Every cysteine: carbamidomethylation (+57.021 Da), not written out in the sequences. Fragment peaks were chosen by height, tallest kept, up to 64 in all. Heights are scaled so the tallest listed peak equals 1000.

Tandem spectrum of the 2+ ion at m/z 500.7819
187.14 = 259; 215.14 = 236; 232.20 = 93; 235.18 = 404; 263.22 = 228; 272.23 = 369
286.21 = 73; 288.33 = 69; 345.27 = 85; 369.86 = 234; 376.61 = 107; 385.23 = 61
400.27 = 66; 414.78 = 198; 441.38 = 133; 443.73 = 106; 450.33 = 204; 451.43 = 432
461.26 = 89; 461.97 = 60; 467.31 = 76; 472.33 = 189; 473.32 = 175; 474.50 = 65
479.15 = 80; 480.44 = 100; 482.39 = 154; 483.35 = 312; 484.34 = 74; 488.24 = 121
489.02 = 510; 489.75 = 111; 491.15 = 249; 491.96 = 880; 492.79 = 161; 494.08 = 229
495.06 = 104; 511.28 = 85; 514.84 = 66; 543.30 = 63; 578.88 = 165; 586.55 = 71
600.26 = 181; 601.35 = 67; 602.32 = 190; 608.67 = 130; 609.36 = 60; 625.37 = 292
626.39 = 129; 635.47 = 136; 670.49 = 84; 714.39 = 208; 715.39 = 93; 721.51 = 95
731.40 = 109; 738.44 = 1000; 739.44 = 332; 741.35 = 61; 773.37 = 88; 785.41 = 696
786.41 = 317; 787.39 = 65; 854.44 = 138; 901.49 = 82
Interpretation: VYLNNHLK
Certainty: 99%
Modified residues: none
Theoretical neutral mass: 999.5502 Da
Mass error: -0.9 ppm
Explained intensity: 37%
Protein: Transmembrane 9 superfamily member (A0A8W8J331)
Precursor neutral mass: 999.549 Da
Order taken from the database: N5-H6
Peak labels:
187.14 = 259 "unassigned"; 215.14 = 236 "unassigned"; 232.20 = 93 "unassigned"; 235.18 = 404 "a2"; 263.22 = 228 "b2"; 272.23 = 369 "unassigned"
286.21 = 73 "unassigned"; 288.33 = 69 "unassigned"; 345.27 = 85 "unassigned"; 369.86 = 234 "y6++"; 376.61 = 107 "unassigned"; 385.23 = 61 "unassigned"
400.27 = 66 "unassigned"; 414.78 = 198 "unassigned"; 441.38 = 133 "unassigned"; 443.73 = 106 "unassigned"; 450.33 = 204 "unassigned"; 451.43 = 432 "y7++"
461.26 = 89 "unassigned"; 461.97 = 60 "unassigned"; 467.31 = 76 "unassigned"; 472.33 = 189 "b4-H2O"; 473.32 = 175 "unassigned"; 474.50 = 65 "unassigned"
479.15 = 80 "unassigned"; 480.44 = 100 "unassigned"; 482.39 = 154 "unassigned"; 483.35 = 312 "unassigned"; 484.34 = 74 "unassigned"; 488.24 = 121 "unassigned"
489.02 = 510 "unassigned"; 489.75 = 111 "unassigned"; 491.15 = 249 "unassigned"; 491.96 = 880 "prec-H2O++"; 492.79 = 161 "unassigned"; 494.08 = 229 "unassigned"
495.06 = 104 "unassigned"; 511.28 = 85 "y4"; 514.84 = 66 "unassigned"; 543.30 = 63 "unassigned"; 578.88 = 165 "unassigned"; 586.55 = 71 "unassigned"
600.26 = 181 "unassigned"; 601.35 = 67 "unassigned"; 602.32 = 190 "unassigned"; 608.67 = 130 "unassigned"; 609.36 = 60 "unassigned"; 625.37 = 292 "y5"
626.39 = 129 "y5 iso1"; 635.47 = 136 "unassigned"; 670.49 = 84 "unassigned"; 714.39 = 208 "unassigned"; 715.39 = 93 "unassigned"; 721.51 = 95 "unassigned"
731.40 = 109 "unassigned"; 738.44 = 1000 "y6"; 739.44 = 332 "y6 iso1"; 741.35 = 61 "b6"; 773.37 = 88 "unassigned"; 785.41 = 696 "unassigned"
786.41 = 317 "unassigned"; 787.39 = 65 "unassigned"; 854.44 = 138 "b7"; 901.49 = 82 "y7"

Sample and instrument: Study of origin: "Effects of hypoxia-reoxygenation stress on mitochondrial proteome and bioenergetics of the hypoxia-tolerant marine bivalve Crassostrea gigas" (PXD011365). Organism(s): Magallana gigas. Experimental condition: material: gill mitochondria; extract: phosphoprotein-enriched mitochondrial proteins. Protease used: trypsin. MS2 resolution: low (0.5 m/z tolerance).